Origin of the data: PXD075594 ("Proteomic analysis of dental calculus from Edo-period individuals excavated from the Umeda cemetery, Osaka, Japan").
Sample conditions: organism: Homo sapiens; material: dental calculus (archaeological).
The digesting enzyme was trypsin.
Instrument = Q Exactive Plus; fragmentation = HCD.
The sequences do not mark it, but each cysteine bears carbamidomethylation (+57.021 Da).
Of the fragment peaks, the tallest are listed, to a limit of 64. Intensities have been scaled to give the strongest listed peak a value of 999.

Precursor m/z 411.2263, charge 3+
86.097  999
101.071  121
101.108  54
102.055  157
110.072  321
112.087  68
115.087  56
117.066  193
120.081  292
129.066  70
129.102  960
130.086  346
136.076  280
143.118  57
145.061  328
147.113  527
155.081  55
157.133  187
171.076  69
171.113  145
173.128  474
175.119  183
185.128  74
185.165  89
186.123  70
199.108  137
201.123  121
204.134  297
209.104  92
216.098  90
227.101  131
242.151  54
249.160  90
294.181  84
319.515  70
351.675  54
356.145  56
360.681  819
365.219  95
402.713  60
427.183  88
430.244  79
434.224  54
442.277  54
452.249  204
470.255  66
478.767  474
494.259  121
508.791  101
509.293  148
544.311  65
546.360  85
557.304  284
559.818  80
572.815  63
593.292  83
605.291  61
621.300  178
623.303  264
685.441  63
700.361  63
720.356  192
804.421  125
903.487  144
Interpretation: SGAIVVRDTEGK (0.99)
Modified residues: none
Theoretical neutral mass: 1230.6568 Da
Mass error: +0.2 ppm
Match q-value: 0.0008
Observed mass: 1230.657 Da
Residues the ladder does not order: V6-D8, T9-E10
Labelled peaks: immonium L/I = 86.097; immonium K = 101.108; immonium E = 102.055; immonium R-NH3 = 112.087; a2 = 117.066; y1-H2O = 129.102; y1-NH3 = 130.086; b2 = 145.061; y1 = 147.113; y2-H2O = 186.123; y2 = 204.134; y4-NH3++ = 209.104; b3 = 216.098; int(GAI) = 242.151; y7++ = 402.713; y4 = 434.224; y8++ = 452.249; y9++ = 508.791; y10++ = 544.311; y11++ = 572.815; y7 = 804.421; y8 = 903.487